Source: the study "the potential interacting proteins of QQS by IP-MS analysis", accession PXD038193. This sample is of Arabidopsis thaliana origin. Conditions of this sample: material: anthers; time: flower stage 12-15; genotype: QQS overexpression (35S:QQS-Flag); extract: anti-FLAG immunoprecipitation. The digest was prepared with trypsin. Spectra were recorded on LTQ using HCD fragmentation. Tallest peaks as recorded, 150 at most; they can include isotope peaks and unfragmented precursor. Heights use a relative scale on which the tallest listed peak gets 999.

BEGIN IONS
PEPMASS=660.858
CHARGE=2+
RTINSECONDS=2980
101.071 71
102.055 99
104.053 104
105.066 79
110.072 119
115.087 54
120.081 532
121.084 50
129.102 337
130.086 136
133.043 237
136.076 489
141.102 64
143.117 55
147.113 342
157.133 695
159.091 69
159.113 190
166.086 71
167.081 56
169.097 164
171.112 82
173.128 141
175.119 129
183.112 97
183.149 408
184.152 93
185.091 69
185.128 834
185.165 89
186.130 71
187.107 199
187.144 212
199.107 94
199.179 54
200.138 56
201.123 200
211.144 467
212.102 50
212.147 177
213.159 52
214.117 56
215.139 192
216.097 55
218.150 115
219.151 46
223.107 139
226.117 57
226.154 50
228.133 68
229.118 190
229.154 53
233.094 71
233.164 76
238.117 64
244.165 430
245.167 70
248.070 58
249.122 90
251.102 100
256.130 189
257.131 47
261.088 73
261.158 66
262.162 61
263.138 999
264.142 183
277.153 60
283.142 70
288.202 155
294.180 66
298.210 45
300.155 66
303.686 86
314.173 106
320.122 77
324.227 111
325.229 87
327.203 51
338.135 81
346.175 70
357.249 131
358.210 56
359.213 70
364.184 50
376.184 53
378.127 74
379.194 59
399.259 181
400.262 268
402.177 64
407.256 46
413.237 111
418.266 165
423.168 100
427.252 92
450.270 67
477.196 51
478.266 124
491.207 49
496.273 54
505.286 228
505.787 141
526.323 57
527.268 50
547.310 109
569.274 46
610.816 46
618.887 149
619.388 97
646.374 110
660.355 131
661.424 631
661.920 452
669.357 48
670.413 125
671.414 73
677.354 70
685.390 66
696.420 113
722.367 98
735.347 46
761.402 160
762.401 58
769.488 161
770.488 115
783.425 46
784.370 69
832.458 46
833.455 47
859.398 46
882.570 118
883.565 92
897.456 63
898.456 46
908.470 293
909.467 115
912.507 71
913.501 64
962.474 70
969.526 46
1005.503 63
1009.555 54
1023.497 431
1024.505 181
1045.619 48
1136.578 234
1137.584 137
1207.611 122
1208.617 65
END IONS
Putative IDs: {"IAIDFDVESIAK": "99%"}
Mods: none
Chemical formula: C60H97N13O20
Share of listed intensity explained: 30%
Backbone bonds with an ion: 10 of 11
Neutral mass: 1319.701 Da
Ions assigned:
- 147.113: y1
- 218.150: y2
- 418.266: y4
- 547.310: y5
- 646.374: y6
- 761.402: y7
- 908.470: y8
- 1023.497: y9
- 1136.578: y10
- 1207.611: y11
- 185.128: b2
- 298.210: b3
- 413.237: b4
- 129.102: y1-H2O
- 130.086: y1-NH3
- 200.138: y2-H2O
- 201.123: y2-NH3
- 1005.503: y9-H2O
- 157.133: a2
- 300.155: internal-AID
- 376.184: internal-IDF
- 378.127: internal-DFD
- 477.196: internal-DFDV
- 102.055: imm(E)
- 120.081: imm(F)
- 121.084: imm(F) isotope
- 186.130: b2 isotope
- 762.401: y7 isotope
- 909.467: y8 isotope
- 1024.505: y9 isotope
- 1137.584: y10 isotope
- 1208.617: y11 isotope